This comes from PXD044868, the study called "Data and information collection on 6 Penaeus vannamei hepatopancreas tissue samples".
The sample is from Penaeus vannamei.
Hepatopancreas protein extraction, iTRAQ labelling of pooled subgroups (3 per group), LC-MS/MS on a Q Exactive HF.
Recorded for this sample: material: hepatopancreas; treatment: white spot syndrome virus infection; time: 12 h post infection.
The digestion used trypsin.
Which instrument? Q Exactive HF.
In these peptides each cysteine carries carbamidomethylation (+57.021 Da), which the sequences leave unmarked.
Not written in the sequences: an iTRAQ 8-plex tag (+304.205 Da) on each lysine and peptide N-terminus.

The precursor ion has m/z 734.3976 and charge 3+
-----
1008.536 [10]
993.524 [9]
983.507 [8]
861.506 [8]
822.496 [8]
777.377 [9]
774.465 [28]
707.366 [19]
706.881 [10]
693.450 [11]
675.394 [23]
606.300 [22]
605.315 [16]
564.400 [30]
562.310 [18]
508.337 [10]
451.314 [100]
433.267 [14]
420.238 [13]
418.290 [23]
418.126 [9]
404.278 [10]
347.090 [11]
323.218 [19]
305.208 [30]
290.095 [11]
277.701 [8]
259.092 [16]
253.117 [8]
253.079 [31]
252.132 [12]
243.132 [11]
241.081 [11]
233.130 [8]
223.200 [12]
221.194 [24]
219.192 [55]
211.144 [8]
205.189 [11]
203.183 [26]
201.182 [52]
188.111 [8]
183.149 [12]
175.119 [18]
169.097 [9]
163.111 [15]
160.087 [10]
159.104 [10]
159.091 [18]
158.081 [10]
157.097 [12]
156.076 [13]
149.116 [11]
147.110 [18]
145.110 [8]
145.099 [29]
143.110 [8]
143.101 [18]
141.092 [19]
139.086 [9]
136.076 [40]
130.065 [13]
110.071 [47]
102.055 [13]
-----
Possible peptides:
#1 QELVSM(+15.99)LEEEELK (secure)
Mods: oxidation on M6 | Error: -2.2 ppm | Protein match: ADP-ribosylation factor-like protein 1 (C7M84_000924, A0A3R7PAR2) | Protein positions: 129-141 | Protein's organism: Penaeus vannamei | Measured neutral mass: 2200.171 Da | Order taken from the database: L7-E9
Peak identities:
-----
1008.536 [10] <b6+>
993.524 [9] <unassigned>
983.507 [8] <unassigned>
861.506 [8] <b5+>
822.496 [8] <y4+>
777.377 [9] <unassigned>
774.465 [28] <b4+>
707.366 [19] <unassigned>
706.881 [10] <unassigned>
693.450 [11] <y3+>
675.394 [23] <b3+>
606.300 [22] <unassigned>
605.315 [16] <unassigned>
564.400 [30] <y2+>
562.310 [18] <b2+>
508.337 [10] <unassigned>
451.314 [100] <y1+>
433.267 [14] <b1+>
420.238 [13] <unassigned>
418.290 [23] <unassigned>
418.126 [9] <unassigned>
404.278 [10] <unassigned>
347.090 [11] <unassigned>
323.218 [19] <unassigned>
305.208 [30] <unassigned>
290.095 [11] <unassigned>
277.701 [8] <unassigned>
259.092 [16] <unassigned>
253.117 [8] <unassigned>
253.079 [31] <unassigned>
252.132 [12] <unassigned>
243.132 [11] <unassigned>
241.081 [11] <unassigned>
233.130 [8] <unassigned>
223.200 [12] <unassigned>
221.194 [24] <unassigned>
219.192 [55] <unassigned>
211.144 [8] <unassigned>
205.189 [11] <unassigned>
203.183 [26] <unassigned>
201.182 [52] <unassigned>
188.111 [8] <unassigned>
183.149 [12] <unassigned>
175.119 [18] <unassigned>
169.097 [9] <unassigned>
163.111 [15] <unassigned>
160.087 [10] <unassigned>
159.104 [10] <unassigned>
159.091 [18] <unassigned>
158.081 [10] <unassigned>
157.097 [12] <unassigned>
156.076 [13] <unassigned>
149.116 [11] <unassigned>
147.110 [18] <unassigned>
145.110 [8] <unassigned>
145.099 [29] <unassigned>
143.110 [8] <unassigned>
143.101 [18] <unassigned>
141.092 [19] <unassigned>
139.086 [9] <unassigned>
136.076 [40] <unassigned>
130.065 [13] <unassigned>
110.071 [47] <unassigned>
102.055 [13] <imm. E>
-----